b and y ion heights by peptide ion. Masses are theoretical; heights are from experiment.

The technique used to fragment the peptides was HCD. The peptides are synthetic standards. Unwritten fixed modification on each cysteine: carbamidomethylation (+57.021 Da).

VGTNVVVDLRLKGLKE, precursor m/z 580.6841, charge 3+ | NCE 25
148.060	10	y1
157.097	14	b2
258.145	9	b3
276.155	4	y2
372.188	9	b4
446.261	4	y4
471.256	11	b5
478.816	66	y8++
536.330	5	y9++
570.325	4	b6
585.864	25	y10++
635.398	100	y11++
684.932	37	y12++
741.954	40	y13++
784.420	4	b8
792.478	38	y14++
796.996	2	b15++
820.988	98	y15++
956.625	2	y8
1170.720	1	y10
1269.789	1	y11

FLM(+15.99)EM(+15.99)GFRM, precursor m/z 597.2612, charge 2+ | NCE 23
150.058	3	y1
261.160	36	b2
306.159	17	y2
408.195	24	b3
453.228	4	y3
467.185	74	y7++
510.249	25	y4
522.736	41	b8++
523.727	32	y8++
537.238	11	b4
657.285	17	y5
684.273	11	b5
786.327	50	y6
888.363	10	b7
933.363	100	y7
1046.447	6	y8

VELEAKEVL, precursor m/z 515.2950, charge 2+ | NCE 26
132.102	24	y1
229.118	100	b2
231.170	4	y2
335.692	1	b6++
342.202	10	b3
360.213	1	y3
400.213	5	b7++
401.239	12	y7++
449.748	7	b8++
465.761	1	y8++
471.245	5	b4
488.308	8	y4
542.282	3	b5
559.345	24	y5
670.377	37	b6
688.388	30	y6
799.420	27	b7
801.472	86	y7
898.488	22	b8
930.514	15	y8

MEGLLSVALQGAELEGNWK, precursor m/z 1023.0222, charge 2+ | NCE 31
147.113	4	y1
261.090	31	b2
318.112	85	b3
333.192	18	y2
431.196	42	b4
447.235	8	y3
504.257	57	y4
544.280	12	b5
631.312	6	b6
633.299	38	y5
730.380	5	b7
746.383	34	y6
801.417	8	b8
875.426	24	y7
914.502	2	b9
946.463	17	y8
1003.484	97	y9
1042.560	1	b10
1131.543	40	y10
1244.627	59	y11
1299.661	2	b13
1315.664	100	y12
1414.733	28	y13
1501.765	56	y14
1614.849	17	y15

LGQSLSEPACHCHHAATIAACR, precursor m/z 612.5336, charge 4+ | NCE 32
171.113	25	b2
175.119	8	y1
203.597	1	y3++
239.116	2	y4++
295.658	1	y5++
299.171	21	b3
335.150	4	y2
386.203	9	b4
406.187	11	y3
468.884	1	y12+++
477.224	28	y4
485.748	18	y9++
499.287	2	b5
522.227	5	y13+++
545.906	3	y14+++
554.277	5	y10++
578.257	97	y15+++
586.260	1	b16+++
590.308	14	y5
621.272	5	y16+++
634.293	9	y11++
650.282	32	y17+++
681.316	1	b19+++
687.977	15	y18+++
691.356	19	y6
702.822	13	y12++
704.995	1	b20+++
716.988	25	y19+++
759.674	1	y20+++
762.393	29	y7
778.681	11	y21+++
782.838	14	y13++
818.356	10	y14++
833.430	23	y8
866.883	100	y15++
929.410	1	b17++
931.404	7	y16++
970.489	8	y9
974.920	33	y17++
1031.462	6	y18++
1074.978	8	y19++
1107.548	4	y10
1267.578	2	y11
1404.637	1	y12

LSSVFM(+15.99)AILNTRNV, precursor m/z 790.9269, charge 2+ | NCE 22
201.123	7	b2
232.129	17	y2
288.155	6	b3
387.224	20	b4
388.230	26	y3
489.278	40	y4
534.292	9	b5
597.819	22	y10++
603.321	82	y5
647.353	10	y11++
675.366	32	b12++
681.328	12	b6
690.869	32	y12++
716.405	100	y6
732.387	41	b13++
752.365	22	b7
829.489	33	y7
865.449	41	b8
900.526	42	y8
978.533	27	b9
1047.562	34	y9
1092.576	16	b10
1193.623	6	b11
1194.630	59	y10
1349.725	11	b12
1380.730	4	y12

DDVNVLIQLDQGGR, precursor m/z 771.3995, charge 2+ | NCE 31
175.119	3	y1
231.061	11	b2
232.140	1	y2
289.162	8	y3
330.130	21	b3
417.220	28	y4
444.173	32	b4
532.247	17	y5
543.241	34	b5
645.331	21	y6
656.325	10	b6
769.409	2	b7
773.390	60	y7
886.474	76	y8
897.468	1	b8
999.558	100	y9
1010.552	1	b9
1098.627	16	y10
1212.670	15	y11

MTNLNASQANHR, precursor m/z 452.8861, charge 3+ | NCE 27
175.119	51	y1
233.095	46	b2
426.221	66	y3
449.218	70	y8++
497.258	100	y4
505.760	47	y9++
562.781	77	y10++
613.305	91	y11++
712.349	60	y6
897.429	72	y8

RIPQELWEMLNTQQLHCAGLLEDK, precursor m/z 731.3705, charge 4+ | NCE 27
147.113	4	y1
262.140	7	y2
270.192	16	b2
312.677	16	b5++
369.219	12	b6++
391.182	6	y3
462.259	32	b7++
495.304	7	b4
504.266	6	y4
526.780	36	b8++
580.630	7	y15+++
592.300	21	b9++
624.346	54	b5
648.842	9	b10++
674.372	12	y6
706.354	12	y12++
729.350	15	y18+++
737.430	88	b6
756.877	38	y13++
813.899	100	y14++
820.417	6	b13++
870.441	63	y15++
905.440	13	y8
923.510	29	b7
935.961	66	y16++
940.988	6	b15++
1000.482	49	y17++
1042.499	8	y9
1052.552	38	b8
1093.522	30	y18++
1183.593	16	b9

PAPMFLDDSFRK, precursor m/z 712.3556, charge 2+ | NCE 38
147.113	22	y1
169.097	48	b2
266.150	10	b3
303.214	4	y2
397.190	5	b4
440.730	3	y7++
450.282	3	y3
514.264	8	y8++
537.314	51	y4
544.259	4	b5
579.784	5	y9++
628.311	24	y10++
652.341	44	y5
663.829	2	y11++
767.368	50	y6
880.452	61	y7
1027.521	100	y8
1158.561	44	y9
1255.614	40	y10
1326.651	5	y11